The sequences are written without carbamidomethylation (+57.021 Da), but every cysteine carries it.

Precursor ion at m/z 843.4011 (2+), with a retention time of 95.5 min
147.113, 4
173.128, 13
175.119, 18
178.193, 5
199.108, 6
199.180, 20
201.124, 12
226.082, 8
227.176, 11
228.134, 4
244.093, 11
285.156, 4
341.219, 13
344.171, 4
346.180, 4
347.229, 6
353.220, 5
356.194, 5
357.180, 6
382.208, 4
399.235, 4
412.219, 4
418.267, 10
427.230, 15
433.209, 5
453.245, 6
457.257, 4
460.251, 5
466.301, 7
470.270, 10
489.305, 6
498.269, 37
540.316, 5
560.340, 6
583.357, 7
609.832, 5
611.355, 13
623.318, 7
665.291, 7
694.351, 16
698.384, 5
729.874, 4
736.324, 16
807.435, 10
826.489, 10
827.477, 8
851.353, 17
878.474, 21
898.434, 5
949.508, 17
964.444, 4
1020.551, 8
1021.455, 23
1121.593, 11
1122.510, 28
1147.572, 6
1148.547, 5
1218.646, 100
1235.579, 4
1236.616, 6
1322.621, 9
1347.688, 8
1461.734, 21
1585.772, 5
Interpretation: SLYSLTGLDAGCMAAR 99%
Mods: only the fixed ones
Monoisotopic mass: 1684.7913 Da
Error: -2.2 ppm
Explained intensity: 26%
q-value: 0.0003
Protein match: Sulfate anion transporter 1 (SLC26A1, Q9H2B4)
Organism: Homo sapiens
Specificity: one end was not made by the enzyme
Residues the ladder does not order: S1-L2, G11-A15
Explained peaks:
  1122.51 y11
  1021.46 y10
  175.12 y1
  851.35 y8
  736.32 y7
  173.13 a2
  201.12 b2
  244.09 int(DAG)
  1322.62 y13
  665.29 y6
  357.18 int(GLDA)
  433.21 b4-H2O
  346.18 b3-H2O
  1235.58 y12
  964.44 y9

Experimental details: The sample was obtained from Homo sapiens. Recorded for this sample: material: retinal pigment epithelium, organelle-enriched fraction; clinical group: early AMD (Minnesota Grading System stage 2). The protein sample was treated with trypsin for digestion. Data were collected on Orbitrap Fusion Lumos.